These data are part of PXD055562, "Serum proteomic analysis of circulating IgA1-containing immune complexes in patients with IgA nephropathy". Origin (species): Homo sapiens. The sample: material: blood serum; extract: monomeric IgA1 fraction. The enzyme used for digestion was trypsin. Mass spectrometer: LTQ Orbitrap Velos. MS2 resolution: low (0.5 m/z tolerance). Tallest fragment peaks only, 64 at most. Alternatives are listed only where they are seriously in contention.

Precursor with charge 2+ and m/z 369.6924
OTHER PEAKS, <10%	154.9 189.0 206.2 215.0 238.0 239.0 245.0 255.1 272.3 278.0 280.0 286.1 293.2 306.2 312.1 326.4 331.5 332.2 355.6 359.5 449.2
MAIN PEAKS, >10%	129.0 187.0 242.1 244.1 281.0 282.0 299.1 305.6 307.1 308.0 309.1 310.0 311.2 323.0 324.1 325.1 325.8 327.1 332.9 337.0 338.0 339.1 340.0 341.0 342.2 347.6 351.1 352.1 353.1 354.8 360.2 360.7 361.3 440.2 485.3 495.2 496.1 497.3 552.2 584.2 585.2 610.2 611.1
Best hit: EGGPPGPK
ID confidence: 0.95
Mods: none
Formula: C32H51N9O11
Mass error: -0.8 ppm
Explained intensity: 21%
Bonds covered: 3 of 7
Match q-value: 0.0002
From protein: Collagen alpha-1(V) chain (COL5A1, P20908)
Observed mass: 737.370 Da
Termini: one end was not made by the enzyme
Order not fixed by the main ion series: E1-G2, P4-G6, P7-K8
Assignments: b2 187.0 | y2 244.1 | b4-H2O 323.0 | prec-H2O++ 360.7 | y5 495.2 | y5 isotope 496.1 | y6 552.2